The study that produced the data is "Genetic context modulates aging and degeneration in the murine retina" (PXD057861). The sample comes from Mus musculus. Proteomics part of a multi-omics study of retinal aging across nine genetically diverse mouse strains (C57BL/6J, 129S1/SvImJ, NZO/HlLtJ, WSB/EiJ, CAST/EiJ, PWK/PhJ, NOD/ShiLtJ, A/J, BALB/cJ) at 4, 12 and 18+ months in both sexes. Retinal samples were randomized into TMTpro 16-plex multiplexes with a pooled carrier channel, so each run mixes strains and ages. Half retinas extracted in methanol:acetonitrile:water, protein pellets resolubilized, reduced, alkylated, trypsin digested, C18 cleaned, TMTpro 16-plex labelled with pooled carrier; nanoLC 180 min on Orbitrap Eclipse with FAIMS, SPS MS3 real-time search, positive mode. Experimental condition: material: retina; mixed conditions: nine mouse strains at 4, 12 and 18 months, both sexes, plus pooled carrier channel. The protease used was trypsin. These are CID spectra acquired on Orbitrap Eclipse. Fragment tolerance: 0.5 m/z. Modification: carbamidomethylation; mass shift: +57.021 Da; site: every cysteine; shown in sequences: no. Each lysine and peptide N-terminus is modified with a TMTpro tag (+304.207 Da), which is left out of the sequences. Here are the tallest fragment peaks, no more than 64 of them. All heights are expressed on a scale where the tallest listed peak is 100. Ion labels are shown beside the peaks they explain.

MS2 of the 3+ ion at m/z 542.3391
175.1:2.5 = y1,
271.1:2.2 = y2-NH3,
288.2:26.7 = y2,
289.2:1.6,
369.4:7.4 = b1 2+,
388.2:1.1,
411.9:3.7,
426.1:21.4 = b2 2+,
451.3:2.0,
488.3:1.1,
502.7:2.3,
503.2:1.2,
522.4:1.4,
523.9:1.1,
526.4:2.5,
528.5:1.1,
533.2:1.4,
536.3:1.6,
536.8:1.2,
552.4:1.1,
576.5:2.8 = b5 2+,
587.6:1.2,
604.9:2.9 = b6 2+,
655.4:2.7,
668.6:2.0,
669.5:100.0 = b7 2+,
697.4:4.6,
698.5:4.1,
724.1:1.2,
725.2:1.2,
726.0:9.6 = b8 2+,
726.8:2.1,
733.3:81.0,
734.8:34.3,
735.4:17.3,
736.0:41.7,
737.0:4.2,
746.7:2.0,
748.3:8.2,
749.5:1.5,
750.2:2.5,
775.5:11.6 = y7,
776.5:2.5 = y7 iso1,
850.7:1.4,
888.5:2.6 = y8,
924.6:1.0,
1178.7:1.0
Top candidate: KLPGFGEIR
ID confidence: high
Mods: only the fixed ones
Calculated monoisotopic mass: 1623.9958 Da
Share of listed intensity explained: 44%
Backbone bonds with an ion: 6 of 8
Taxon: Mus musculus
Stretches of unproven order: P3-F5